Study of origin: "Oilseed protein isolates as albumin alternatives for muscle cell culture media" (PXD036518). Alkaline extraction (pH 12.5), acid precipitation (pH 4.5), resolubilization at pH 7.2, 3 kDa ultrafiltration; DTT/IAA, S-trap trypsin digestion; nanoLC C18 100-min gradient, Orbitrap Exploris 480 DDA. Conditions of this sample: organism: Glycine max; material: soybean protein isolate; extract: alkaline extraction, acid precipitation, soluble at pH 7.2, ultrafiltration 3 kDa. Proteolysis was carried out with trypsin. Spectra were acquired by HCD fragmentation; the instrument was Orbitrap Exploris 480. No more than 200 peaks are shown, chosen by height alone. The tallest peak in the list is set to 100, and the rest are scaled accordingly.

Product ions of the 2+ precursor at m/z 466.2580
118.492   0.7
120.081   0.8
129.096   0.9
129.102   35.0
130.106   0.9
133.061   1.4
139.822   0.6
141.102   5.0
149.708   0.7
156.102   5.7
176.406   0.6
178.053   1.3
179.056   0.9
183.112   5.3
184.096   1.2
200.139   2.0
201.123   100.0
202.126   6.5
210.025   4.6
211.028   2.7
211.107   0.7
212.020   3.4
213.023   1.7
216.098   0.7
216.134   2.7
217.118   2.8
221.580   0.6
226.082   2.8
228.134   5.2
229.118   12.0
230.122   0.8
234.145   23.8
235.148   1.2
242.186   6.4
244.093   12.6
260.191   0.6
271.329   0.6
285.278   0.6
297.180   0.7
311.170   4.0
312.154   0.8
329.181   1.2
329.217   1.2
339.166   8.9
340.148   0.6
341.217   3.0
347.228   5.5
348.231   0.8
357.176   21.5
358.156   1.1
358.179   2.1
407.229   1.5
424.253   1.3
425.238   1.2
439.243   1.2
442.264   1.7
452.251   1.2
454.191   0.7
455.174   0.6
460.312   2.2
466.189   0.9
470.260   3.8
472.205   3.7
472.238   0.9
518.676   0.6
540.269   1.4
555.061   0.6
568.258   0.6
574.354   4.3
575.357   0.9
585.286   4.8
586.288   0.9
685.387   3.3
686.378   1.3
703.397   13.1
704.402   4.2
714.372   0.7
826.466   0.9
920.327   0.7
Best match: DIENLIKS
Conf.: confident
Also possible: none
Elemental formula: C40H70N10O15
Error: -0.8 ppm
Share of listed intensity explained: 73%
Backbone bonds with an ion: 6 of 7
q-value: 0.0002
Peak identities: 201.12 a2, 234.15 y2, 357.18 int. IEN, 703.40 y6, 244.09 int. EN, 229.12 b2, 339.17 int. IEN-18, 202.13 a2 iso1, 242.19 int. IK, 347.23 y3, 228.13 int. NL, 585.29 b5, 574.35 y5, 704.40 y6 iso1, 470.26 int. IENL, 472.21 b4, 685.39 y6-18, 341.22 int. NLI, 226.08 int. EN-18, 217.12 y2-17, 216.13 y2-18, 460.31 y4, 358.18 int. IEN iso1, 200.14 int. NL-28, 235.15 y2 iso1, 329.22 y3-18, 358.16 b3, 586.29 b5 iso1, 826.47 b7, 575.36 y5 iso1, 348.23 y3 iso1, 230.12 b2 iso1, 211.11 b2-18, 216.10 int. EN-28, 454.19 b4-18, 340.15 b3-18, 568.26 b5-17, 455.17 b4-17